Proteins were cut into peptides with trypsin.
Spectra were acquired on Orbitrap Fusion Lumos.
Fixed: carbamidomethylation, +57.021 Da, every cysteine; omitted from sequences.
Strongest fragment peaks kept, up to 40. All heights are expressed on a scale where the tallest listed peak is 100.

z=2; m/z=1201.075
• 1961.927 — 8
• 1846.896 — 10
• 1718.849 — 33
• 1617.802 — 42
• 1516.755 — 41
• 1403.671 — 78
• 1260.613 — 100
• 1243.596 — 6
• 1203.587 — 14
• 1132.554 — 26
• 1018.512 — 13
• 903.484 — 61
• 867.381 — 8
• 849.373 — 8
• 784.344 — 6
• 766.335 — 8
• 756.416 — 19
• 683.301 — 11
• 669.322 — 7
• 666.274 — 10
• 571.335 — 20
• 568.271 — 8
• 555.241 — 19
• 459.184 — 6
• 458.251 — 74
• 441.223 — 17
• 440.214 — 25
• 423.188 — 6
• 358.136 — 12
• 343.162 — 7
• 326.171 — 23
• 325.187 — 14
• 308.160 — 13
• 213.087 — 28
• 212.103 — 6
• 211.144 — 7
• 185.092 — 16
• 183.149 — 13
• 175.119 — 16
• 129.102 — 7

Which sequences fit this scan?
DPINDQTTLE[Methyl]GANDFGQLPWR (confidence 90%)

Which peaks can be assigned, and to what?
y1 at 175.119; internal PI-CO at 183.149; a2 at 185.092; internal PI at 211.144; b2 at 213.087; b3-H2O at 308.160; internal PIN at 325.187; b3 at 326.171; internal IND at 343.162; internal NDQ at 358.136; b4-NH3 at 423.188; b4 at 440.214; y3-NH3 at 441.223; y3 at 458.251; internal NDQT at 459.184; b5 at 555.241; internal PINDQ at 568.271; y4 at 571.335; b6-NH3 at 666.274; internal PINDQT at 669.322; b6 at 683.301; y6 at 756.416; b7-H2O at 766.335; b7 at 784.344; b8-H2O at 867.381; y7 at 903.484; y8 at 1018.512; y9 at 1132.554; y10 at 1203.587; y11-NH3 at 1243.596; y11 at 1260.613; y12 at 1403.671; y13 at 1516.755; y14 at 1617.802; y15 at 1718.849; y16 at 1846.896; y17 at 1961.927

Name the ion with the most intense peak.
m/z 1260.613 corresponds to y11, i.e. the last 11 residues (GANDFGQLPWR), charge 1+.

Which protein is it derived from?
Efflux transporter outer membrane subunit (D2S45_00540, A0A3R8G7R4), residues 39 to 59 (other genes whose proteins hold it: 6).

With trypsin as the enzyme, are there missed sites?
No, none.